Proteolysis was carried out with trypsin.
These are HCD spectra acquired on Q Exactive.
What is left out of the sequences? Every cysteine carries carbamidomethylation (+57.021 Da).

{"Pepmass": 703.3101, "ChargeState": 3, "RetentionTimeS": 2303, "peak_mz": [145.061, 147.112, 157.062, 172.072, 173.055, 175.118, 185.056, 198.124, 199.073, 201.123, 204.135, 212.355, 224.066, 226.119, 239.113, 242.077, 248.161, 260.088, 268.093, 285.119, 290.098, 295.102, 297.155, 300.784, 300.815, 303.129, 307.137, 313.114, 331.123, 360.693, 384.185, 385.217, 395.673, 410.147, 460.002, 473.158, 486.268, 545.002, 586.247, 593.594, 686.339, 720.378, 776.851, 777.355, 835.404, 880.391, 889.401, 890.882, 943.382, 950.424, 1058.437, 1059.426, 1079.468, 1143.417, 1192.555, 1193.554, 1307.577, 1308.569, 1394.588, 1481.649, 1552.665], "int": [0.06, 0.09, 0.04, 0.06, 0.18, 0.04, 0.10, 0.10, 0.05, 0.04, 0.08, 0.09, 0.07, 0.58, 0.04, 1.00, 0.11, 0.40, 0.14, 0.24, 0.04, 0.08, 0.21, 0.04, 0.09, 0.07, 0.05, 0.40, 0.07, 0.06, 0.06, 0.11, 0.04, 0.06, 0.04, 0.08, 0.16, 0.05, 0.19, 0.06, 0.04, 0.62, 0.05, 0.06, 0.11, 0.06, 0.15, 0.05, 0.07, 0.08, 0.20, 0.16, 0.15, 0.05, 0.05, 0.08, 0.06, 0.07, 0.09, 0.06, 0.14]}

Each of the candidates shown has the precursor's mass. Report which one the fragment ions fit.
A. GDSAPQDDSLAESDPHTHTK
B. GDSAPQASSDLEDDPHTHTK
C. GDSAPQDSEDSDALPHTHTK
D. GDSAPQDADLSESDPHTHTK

GDSAPQASSDLEDDPHTHTK, candidate B. Matched b and y fragment ions: 13 for A, 18 for B, 12 for C and 13 for D.

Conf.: confident, 99%
Peak identities:
ion	m/z
a2+	145.061
y1+	147.112
b2+	173.055
internal PQ-CO	198.124
internal PQ	226.119
internal HT	239.113
b3-H2O+	242.077
y2+	248.161
b3+	260.088
internal SSD	290.098
internal APQ	297.155
a4+	303.129
b4-H2O+	313.114
b4+	331.123
y6++	360.693
internal SAPQ	384.185
y3+	385.217
y4+	486.268
internal PQASSD	586.247
y6+	720.378
y14++	776.851
y14++ isotope	777.355
y7+	835.404
y16-H2O++	880.391
y16++	889.401
y8+	950.424
y9+	1079.468
y10+	1192.555
y11+	1307.577
y11+ isotope	1308.569
y13+	1481.649
y14+	1552.665